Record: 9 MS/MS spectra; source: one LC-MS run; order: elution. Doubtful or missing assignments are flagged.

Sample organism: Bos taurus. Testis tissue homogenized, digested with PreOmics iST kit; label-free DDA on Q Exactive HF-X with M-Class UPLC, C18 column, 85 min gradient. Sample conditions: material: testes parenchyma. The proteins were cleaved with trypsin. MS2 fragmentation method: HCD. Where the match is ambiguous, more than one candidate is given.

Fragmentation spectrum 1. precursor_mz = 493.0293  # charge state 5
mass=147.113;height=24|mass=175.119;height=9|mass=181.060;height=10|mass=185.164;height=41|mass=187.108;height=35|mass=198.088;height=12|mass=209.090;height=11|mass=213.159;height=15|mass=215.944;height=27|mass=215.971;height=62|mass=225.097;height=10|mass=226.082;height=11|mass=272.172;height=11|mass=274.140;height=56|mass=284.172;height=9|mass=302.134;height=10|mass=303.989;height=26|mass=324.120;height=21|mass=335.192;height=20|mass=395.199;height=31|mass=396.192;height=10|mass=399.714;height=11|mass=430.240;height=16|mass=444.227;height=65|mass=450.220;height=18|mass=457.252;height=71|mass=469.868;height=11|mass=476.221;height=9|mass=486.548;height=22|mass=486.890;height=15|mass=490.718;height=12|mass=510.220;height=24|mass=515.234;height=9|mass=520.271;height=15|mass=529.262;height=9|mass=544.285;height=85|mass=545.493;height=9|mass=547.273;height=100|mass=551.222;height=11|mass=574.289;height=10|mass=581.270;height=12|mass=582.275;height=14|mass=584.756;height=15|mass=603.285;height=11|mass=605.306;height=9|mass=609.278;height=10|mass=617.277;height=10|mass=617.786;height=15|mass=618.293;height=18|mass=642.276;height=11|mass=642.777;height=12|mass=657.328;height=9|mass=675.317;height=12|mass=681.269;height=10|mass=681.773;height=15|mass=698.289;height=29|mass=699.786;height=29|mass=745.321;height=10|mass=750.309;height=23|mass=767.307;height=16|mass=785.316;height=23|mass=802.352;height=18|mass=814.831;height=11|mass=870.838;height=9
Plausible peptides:
#1 VLQGHAVQETDDTSHQEAAC(cam)HK, probability 0.90
Error: +0.5 ppm | Bond coverage: 10 of 21 | Protein: Alpha-1-antiproteinase (SERPINA1, P34955) | Organism: Bos taurus | Order not shown by the fragments: V1-L2, Q3-Q8, T13-S14, H15-A18, A19-C20
Fragment ions: 147.113 y1; 284.172 y2; 515.234 y4; 490.718 y8++; 584.756 y10++; 642.276 y11++; 699.786 y12++; 750.309 y13++; 814.831 y14++; 213.159 b2; 698.289 y6-NH3; 581.270 b11-NH3++; 185.164 a2; 642.777 y11++ isotope

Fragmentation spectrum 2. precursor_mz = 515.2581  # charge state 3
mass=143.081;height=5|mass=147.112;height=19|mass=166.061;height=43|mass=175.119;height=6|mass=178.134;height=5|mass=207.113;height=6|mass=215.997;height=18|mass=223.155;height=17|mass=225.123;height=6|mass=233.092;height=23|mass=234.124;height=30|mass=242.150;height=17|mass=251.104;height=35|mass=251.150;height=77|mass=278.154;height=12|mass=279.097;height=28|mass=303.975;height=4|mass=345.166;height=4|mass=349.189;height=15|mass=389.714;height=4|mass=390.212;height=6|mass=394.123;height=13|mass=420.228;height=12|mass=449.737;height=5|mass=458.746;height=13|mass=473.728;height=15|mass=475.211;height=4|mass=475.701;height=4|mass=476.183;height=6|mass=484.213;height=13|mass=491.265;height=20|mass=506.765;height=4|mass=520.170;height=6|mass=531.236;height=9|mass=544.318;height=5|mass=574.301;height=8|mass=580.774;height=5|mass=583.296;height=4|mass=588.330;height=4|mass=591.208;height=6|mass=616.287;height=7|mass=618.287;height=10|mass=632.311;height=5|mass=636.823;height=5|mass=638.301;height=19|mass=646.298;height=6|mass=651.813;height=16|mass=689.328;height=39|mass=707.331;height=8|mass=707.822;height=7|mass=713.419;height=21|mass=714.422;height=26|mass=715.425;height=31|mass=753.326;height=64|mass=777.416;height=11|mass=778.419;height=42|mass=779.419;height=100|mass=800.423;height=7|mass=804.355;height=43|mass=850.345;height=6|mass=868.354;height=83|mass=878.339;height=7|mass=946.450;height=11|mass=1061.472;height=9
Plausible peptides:
#1 LQAAVDGPSDK(cam)KEE, probability 0.20
#2 LQAAVDGPSDKK(cam)EE, probability 0.20
The doubt is over which residue is modified.
Fragment ions (best match): 946.450 y8; 473.728 y8++; 1061.472 y9; 531.236 y9++; 580.774 y10++; 616.287 y11++; 651.813 y12++; 242.150 b2; 707.331 y13-NH3++; 225.123 b2-NH3

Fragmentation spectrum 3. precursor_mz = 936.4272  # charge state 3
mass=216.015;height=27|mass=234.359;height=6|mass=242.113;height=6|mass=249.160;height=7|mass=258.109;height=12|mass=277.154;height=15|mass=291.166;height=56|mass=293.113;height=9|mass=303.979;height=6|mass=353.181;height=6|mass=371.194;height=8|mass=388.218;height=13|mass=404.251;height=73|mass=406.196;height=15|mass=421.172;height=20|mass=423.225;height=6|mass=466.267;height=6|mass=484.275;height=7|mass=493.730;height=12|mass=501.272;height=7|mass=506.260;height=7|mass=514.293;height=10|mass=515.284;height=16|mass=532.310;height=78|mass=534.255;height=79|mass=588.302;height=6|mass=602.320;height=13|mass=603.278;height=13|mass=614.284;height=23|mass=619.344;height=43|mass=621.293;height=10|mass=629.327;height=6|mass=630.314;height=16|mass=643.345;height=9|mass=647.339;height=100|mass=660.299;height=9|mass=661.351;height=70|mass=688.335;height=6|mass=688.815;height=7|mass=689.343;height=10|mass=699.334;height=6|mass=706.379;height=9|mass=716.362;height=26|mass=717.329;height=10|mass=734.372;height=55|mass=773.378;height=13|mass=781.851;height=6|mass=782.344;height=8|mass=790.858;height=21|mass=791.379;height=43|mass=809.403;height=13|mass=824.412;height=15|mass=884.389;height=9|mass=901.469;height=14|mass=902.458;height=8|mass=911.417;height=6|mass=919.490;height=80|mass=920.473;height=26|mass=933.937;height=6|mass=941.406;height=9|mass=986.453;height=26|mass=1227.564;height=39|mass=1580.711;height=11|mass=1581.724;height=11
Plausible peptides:
#1 GGP(ox)GERGEQGPP(ox)GPAGFP(ox)GAP(ox)GQNGEP(ox)GAK, probability 0.30
Fragment ions: 388.218 y4; 688.335 y7; 986.453 y10; 493.730 y10++; 1227.564 y13; 614.284 y13++; 933.937 y20++; 884.389 b9; 941.406 b10; 688.815 b15++; 717.329 b16++; 1580.711 b17; 790.858 b17++; 911.417 b20++; 371.194 y4-NH3; 1581.724 y17-H2O; 791.379 y17-H2O++; 781.851 b17-H2O++; 782.344 b17-NH3++; 242.113 int. P(ox)GA

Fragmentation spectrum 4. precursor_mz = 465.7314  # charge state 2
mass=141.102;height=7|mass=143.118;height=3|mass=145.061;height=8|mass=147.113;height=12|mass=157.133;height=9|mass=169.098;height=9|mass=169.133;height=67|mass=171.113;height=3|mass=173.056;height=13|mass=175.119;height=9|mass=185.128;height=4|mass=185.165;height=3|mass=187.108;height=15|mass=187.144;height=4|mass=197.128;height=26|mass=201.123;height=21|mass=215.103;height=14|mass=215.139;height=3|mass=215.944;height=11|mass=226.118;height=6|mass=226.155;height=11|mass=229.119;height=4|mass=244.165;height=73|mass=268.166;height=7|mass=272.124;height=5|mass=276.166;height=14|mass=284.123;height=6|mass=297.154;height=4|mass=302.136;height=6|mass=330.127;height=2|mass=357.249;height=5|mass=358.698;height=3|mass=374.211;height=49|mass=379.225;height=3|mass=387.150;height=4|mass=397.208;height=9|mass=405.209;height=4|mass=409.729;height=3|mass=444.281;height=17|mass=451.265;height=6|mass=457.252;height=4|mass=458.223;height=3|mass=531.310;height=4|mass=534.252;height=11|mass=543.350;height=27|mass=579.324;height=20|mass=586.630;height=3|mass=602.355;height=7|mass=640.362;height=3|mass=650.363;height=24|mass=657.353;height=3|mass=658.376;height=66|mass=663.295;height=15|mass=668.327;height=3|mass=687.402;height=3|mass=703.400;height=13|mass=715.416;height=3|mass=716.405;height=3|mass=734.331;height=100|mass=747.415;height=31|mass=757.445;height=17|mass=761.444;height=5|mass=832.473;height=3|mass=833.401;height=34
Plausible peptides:
#1 PVAEEETR, probability 0.99
Error: +3.0 ppm | Bond coverage: 7 of 7 | Protein: L-lactate dehydrogenase B chain (LDHB, Q5E9B1) | Organism: Bos taurus | Order not shown by the fragments: none
Fragment ions: 175.119 y1; 276.166 y2; 405.209 y3; 534.252 y4; 663.295 y5; 734.331 y6; 833.401 y7; 197.128 b2; 268.166 b3; 397.208 b4; 169.133 a2; 330.127 int. AEE

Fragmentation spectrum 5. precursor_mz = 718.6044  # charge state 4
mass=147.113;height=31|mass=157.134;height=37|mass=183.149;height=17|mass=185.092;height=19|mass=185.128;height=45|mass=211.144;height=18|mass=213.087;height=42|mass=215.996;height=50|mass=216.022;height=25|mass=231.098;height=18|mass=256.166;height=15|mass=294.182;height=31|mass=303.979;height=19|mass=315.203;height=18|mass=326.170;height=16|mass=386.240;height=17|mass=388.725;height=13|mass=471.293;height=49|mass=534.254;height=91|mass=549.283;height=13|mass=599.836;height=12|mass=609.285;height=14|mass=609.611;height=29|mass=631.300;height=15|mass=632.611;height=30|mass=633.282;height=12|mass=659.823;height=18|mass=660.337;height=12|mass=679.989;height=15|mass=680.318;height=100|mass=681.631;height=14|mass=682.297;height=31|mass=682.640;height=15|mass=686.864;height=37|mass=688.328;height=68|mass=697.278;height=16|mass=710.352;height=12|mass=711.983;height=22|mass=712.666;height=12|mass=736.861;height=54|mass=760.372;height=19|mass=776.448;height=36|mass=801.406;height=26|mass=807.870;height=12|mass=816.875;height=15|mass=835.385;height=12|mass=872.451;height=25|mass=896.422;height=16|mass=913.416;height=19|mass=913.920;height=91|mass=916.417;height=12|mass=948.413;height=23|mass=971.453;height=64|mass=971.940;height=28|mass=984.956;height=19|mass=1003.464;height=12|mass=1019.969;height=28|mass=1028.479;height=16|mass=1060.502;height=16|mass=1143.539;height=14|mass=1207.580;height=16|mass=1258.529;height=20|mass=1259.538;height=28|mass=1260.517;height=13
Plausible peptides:
#1 LAAAEQYHQILC(cam)PGPSQDDPAHPLNK at M+1, probability 0.90
Bond coverage: 9 of 25 | Protein: Protein-lysine N-trimethyltransferase SMYD5 (SMYD5, A1L522) | Organism: Bos taurus | Order not shown by the fragments: L1-A2, A4-L11, P15-D19, P20-H22, P23-N25
Fragment ions: 147.113 y1; 471.293 y4; 776.448 y7; 388.725 y7++; 659.823 y12++; 688.328 y13++; 736.861 y14++; 816.875 y15++; 185.128 b2; 256.166 b3; 807.870 y15-H2O++; 157.134 a2

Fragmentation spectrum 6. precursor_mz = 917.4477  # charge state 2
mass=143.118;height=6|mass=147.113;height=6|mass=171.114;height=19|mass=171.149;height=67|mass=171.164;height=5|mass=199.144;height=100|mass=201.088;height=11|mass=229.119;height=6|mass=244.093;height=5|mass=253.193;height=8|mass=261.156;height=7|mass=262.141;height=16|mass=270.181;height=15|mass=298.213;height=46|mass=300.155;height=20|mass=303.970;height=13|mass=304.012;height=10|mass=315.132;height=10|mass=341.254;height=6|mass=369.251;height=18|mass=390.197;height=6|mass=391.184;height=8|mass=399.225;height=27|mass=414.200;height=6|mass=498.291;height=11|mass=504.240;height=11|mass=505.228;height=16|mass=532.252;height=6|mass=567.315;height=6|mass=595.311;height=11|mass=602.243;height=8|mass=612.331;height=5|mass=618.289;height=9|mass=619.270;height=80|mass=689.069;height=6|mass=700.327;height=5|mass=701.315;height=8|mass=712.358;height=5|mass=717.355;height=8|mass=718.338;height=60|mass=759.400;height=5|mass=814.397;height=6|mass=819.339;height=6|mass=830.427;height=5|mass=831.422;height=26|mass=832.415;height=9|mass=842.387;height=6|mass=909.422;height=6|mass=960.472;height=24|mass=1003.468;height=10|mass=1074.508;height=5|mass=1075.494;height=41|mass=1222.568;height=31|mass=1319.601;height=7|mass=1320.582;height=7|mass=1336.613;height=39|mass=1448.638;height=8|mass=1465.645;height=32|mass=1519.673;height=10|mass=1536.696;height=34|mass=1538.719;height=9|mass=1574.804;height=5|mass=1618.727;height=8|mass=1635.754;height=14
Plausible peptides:
#1 VVVAENFDEIVNNEN(deam)K, probability 0.80
#2 VVVAENFDEIVNN(deam)ENK, probability 0.15
The doubt is over which residue is modified.
Protein: Protein disulfide-isomerase A3 (PDIA3, P38657) | Organism: Bos taurus
Fragment ions (best match): 147.113 y1; 262.141 y2; 391.184 y3; 505.228 y4; 619.270 y5; 718.338 y6; 831.422 y7; 960.472 y8; 1075.494 y9; 1222.568 y10; 1336.613 y11; 1465.645 y12; 1536.696 y13; 1635.754 y14; 199.144 b2; 298.213 b3; 369.251 b4; 498.291 b5; 612.331 b6; 759.400 b7; 1003.468 b9; 602.243 y5-NH3; 700.327 y6-H2O; 701.315 y6-NH3; 814.397 y7-NH3; 1448.638 y12-NH3; 1519.673 y13-NH3; 1618.727 y14-NH3; 595.311 b6-NH3; 171.149 a2; 341.254 a4; 143.118 int. VA-CO; 171.114 int. VA; 201.088 int. AE; 244.093 int. EN; 270.181 int. VVA; 300.155 int. VAE; 315.132 int. AEN; 399.225 int. VVAE; 414.200 int. VAEN

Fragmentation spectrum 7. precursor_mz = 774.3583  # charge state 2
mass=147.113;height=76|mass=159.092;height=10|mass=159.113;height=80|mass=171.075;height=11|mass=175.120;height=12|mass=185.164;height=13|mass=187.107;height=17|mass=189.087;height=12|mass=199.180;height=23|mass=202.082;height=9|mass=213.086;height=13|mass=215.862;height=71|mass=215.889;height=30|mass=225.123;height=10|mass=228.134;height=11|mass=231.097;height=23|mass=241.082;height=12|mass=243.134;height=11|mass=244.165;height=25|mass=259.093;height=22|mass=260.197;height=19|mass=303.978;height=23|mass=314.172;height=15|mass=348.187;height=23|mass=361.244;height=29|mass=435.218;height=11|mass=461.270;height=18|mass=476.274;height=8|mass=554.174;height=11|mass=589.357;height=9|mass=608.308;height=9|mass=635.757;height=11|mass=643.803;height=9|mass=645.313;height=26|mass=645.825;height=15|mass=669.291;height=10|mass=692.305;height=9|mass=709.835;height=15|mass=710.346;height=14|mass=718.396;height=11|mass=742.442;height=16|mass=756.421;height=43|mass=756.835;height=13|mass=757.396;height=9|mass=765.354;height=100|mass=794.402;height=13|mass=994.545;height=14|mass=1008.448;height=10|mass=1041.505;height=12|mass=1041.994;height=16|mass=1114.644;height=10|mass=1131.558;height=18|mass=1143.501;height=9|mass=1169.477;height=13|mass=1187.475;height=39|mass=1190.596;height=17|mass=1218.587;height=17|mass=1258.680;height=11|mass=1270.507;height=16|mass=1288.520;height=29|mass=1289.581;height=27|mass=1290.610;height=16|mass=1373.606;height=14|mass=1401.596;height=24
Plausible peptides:
#1 EEASDYLELDTIK with a sodium ion in place of a proton (+21.982 Da); the site is not settled, probability 0.90
Protein: Endoplasmin (HSP90B1, Q95M18) | Organism: Bos taurus
Fragment ions: 147.113 y1; 260.197 y2; 361.244 y3; 476.274 y4; 589.357 y5; 718.396 y6; 994.545 y8; 1131.558 y9; 1218.587 y10; 645.313 y11++; 709.835 y12++; 259.093 b2; 554.174 b5; 1187.475 b10; 1288.520 b11; 1401.596 b12; 241.082 b2-H2O; 1169.477 b10-H2O; 1270.507 b11-H2O; 231.097 a2; 1373.606 a12; 765.354 prec-H2O++; 225.123 int. LE-H2O; 243.134 int. LE

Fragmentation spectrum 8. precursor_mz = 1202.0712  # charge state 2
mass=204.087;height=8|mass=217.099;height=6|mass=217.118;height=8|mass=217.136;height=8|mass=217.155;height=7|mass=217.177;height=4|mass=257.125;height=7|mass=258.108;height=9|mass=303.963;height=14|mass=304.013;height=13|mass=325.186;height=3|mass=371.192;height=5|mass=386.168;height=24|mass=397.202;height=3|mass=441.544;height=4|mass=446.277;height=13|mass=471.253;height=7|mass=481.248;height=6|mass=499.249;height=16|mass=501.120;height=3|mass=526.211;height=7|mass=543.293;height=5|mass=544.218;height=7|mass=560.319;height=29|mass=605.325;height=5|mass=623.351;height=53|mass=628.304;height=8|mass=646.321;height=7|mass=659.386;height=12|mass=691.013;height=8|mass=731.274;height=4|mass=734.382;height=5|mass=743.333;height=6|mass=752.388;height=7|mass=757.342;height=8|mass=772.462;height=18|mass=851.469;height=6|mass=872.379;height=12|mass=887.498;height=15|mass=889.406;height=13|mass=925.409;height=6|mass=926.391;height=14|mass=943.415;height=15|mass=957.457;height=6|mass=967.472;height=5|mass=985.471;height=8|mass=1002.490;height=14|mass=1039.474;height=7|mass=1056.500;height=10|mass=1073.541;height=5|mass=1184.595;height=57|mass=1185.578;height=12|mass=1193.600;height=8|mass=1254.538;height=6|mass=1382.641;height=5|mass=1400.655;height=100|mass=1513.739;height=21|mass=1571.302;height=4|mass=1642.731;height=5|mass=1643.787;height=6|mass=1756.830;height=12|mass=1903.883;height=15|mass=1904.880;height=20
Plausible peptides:
#1 GAQEIFNELPC(cam)EYVEPHELK at M+1, probability 0.90
Bond coverage: 9 of 19 | Protein: Alpha-aminoadipic semialdehyde synthase, mitochondrial (AASS, A8E657) | Organism: Bos taurus | Order not shown by the fragments: G1-Q3, N7-E8, P10-Y13, P16-K20
Fragment ions: 623.351 y5; 752.388 y6; 851.469 y7; 1400.655 y11; 1513.739 y12; 1756.830 y14; 1903.883 y15; 257.125 b3; 386.168 b4; 499.249 b5; 646.321 b6; 889.406 b8; 1002.490 b9; 734.382 y6-H2O; 1382.641 y11-H2O; 628.304 b6-H2O; 743.333 b7-NH3; 872.379 b8-NH3; 985.471 b9-NH3; 471.253 a5; 258.108 int. QE; 371.192 int. QEI; 1904.880 y15 isotope

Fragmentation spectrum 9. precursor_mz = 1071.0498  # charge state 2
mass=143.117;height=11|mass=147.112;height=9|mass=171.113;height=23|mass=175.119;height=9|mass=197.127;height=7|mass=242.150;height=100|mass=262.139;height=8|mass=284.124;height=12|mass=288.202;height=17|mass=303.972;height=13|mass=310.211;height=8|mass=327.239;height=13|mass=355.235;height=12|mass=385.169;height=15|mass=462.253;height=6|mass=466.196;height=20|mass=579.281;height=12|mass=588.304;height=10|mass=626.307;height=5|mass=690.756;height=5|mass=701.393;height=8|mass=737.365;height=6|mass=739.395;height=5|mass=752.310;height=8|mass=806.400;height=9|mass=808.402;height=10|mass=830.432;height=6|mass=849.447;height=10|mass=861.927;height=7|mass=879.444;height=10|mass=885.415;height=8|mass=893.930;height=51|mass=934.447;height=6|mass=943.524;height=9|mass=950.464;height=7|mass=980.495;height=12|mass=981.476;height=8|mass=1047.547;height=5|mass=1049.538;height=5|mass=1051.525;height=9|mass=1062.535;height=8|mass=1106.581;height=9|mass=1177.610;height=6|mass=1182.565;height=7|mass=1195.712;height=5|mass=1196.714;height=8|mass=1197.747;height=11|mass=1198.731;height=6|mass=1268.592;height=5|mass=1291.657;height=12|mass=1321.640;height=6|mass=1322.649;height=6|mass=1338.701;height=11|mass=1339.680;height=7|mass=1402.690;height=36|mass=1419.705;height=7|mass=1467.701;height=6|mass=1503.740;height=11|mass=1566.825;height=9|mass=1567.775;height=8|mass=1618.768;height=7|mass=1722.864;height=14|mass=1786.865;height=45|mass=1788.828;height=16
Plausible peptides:
#1 GIALPADTPEELQNIIGM(ox)DK, probability 0.90
Error: +6.0 ppm | Bond coverage: 12 of 19 | Protein: Adenosine deaminase (ADA, P56658) | Organism: Bos taurus | Order not shown by the fragments: G1-I2, P5-A6, P9-E11, L12-Q13, N14-I15, G17-M18
Fragment ions: 147.112 y1; 262.139 y2; 466.196 y4; 579.281 y5; 806.400 y7; 1047.547 y9; 1402.690 y12; 1503.740 y13; 1618.768 y14; 1786.865 y16; 893.930 y16++; 950.464 y17++; 171.113 b2; 242.150 b3; 355.235 b4; 739.395 b8; 1722.864 y16-CH4SO; 861.927 y16-CH4SO++; 885.415 y16-NH3++; 143.117 a2; 327.239 a4; 1062.535 prec-NH3++; 284.124 int. PAD; 385.169 int. PADT